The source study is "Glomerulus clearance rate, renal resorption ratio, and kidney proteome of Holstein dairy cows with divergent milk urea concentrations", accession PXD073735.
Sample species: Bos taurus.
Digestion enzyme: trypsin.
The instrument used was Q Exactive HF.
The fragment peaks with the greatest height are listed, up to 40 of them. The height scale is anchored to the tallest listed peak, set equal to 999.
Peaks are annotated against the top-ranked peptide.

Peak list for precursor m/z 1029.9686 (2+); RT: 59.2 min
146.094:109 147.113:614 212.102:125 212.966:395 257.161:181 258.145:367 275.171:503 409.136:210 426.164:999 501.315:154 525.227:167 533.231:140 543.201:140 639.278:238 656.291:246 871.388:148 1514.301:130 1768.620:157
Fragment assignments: y1 147.113; y2 275.171; y3 426.164; y4 525.227; y5 639.278; y2-H2O 257.161; y2-NH3 258.145; y3-NH3 409.136; b2-H2O 212.102; b7-NH3 656.291; b9-H2O 871.388
Sequences that fit:
1. QTVTGGESEIVDGFNVC[Trioxidation]QK | 40%